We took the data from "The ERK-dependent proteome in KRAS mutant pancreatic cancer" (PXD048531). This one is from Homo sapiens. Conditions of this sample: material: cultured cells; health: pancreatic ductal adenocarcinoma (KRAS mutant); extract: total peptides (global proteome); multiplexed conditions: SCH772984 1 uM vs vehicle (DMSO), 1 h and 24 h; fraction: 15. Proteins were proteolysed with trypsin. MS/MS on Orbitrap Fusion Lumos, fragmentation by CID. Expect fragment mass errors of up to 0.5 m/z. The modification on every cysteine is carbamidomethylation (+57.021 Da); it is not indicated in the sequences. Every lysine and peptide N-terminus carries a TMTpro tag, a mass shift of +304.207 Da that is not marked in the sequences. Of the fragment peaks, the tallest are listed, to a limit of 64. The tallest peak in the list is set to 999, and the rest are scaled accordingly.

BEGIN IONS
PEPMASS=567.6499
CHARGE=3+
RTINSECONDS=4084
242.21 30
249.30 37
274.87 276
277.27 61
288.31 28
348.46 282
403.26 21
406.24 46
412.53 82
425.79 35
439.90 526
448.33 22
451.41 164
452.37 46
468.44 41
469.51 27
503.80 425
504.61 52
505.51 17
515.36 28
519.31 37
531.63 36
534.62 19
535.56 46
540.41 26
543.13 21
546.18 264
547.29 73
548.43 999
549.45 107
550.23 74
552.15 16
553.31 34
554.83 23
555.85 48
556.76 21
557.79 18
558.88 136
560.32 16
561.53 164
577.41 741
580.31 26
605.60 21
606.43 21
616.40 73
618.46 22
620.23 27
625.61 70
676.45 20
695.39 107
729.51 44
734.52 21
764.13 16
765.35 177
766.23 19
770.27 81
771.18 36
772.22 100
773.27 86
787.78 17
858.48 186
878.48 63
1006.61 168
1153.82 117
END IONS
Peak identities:
m/z 274.87: y2(2+)
m/z 348.46: y3(2+)
m/z 412.53: y4(2+)
m/z 439.90: b5(2+)
m/z 451.41: y1
m/z 452.37: y1 isotope
m/z 503.80: b6(2+)
m/z 548.43: y2
m/z 549.45: y2 isotope
m/z 577.41: b7(2+)
m/z 695.39: y3
m/z 765.35: b4
m/z 766.23: b4 isotope
m/z 878.48: b5
m/z 1006.61: b6
m/z 1153.82: b7
Call: SDEELQFPK
Probability: 98%
Chemical formula: C64[13C]14H123N13[15N]4O24 | Precursor error: +0.0 ppm | Backbone bonds with an ion: 5 of 8 | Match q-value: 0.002 | Protein match: Protein spire homolog 1 (SPIRE1, Q08AE8) | Protein positions: 682-690 | Species: Homo sapiens | Measured neutral mass: 1699.928 Da